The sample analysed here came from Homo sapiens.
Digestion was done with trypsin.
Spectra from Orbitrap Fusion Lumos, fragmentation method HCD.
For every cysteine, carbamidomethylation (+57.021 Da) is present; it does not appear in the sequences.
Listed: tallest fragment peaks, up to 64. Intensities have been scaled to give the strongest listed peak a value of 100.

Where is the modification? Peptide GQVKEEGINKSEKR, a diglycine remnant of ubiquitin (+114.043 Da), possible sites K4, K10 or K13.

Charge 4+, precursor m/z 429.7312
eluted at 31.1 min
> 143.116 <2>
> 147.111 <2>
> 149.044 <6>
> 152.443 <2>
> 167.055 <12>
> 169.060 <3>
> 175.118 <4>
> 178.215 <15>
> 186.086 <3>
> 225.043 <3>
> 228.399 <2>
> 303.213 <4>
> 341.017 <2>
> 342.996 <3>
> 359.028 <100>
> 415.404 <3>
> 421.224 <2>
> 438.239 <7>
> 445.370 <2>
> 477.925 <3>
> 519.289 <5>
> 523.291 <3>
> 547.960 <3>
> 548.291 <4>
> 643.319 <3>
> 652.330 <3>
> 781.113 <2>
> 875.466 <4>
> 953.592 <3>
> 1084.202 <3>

The modification resides on K10; written in full, GQVKEEGINK(gg)SEKR. Supporting ion data: y2 at 303.213 and y4 at 519.289. Fit: K10, not K13. K10, not K4, is consistent with y6^2+ at 438.239, y10^2+ at 652.330 and y6 at 875.466.

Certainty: secure, 99%
Annotated peaks: 169.060 (b2-17) | 175.118 (y1) | 186.086 (b2) | 303.213 (y2) | 421.224 (b8^2+) | 438.239 (y6^2+) | 477.925 (y11^3+) | 519.289 (y4) | 523.291 (y8^2+) | 643.319 (y10-18^2+) | 652.330 (y10^2+) | 875.466 (y6)